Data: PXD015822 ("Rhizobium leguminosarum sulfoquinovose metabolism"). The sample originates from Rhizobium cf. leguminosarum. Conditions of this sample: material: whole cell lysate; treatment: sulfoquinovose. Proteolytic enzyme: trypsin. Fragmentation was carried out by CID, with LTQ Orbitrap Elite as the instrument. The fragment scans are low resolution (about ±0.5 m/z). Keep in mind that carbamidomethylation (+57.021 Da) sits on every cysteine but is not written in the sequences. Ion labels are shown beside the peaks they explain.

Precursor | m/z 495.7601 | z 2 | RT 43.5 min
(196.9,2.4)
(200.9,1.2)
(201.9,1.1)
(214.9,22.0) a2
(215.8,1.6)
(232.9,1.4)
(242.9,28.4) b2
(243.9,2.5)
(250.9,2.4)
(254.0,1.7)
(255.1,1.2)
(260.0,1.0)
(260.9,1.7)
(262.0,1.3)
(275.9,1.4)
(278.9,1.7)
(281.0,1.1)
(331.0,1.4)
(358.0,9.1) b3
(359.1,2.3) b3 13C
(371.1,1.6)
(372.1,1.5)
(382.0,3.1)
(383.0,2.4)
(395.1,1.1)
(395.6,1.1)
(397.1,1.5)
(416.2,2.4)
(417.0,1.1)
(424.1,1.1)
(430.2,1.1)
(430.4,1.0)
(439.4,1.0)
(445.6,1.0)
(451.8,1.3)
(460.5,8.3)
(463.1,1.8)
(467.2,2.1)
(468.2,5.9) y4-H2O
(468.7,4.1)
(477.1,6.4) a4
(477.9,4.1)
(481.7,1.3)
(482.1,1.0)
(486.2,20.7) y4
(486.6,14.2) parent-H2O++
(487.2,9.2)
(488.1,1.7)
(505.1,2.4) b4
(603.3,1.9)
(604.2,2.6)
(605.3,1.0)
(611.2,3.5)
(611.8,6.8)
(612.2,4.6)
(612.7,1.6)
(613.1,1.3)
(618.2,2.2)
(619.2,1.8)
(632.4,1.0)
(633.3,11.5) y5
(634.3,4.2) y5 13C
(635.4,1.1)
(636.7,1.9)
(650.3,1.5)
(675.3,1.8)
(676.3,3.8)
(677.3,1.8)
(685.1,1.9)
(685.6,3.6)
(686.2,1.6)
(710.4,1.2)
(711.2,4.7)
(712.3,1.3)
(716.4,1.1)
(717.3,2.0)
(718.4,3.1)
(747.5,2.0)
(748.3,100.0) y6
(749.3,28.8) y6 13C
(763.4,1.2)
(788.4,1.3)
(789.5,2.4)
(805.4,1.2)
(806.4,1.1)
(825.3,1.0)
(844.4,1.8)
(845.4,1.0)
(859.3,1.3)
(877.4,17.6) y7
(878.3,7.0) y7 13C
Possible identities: {"IEDFPIEK": "95%", "LEDFPIEK": "5%"}
The sequence fits with Ile and with Leu.
Mods: none
Molecular formula: C46H71N9O15
Precursor error: -1.3 ppm
Measured neutral mass: 989.506 Da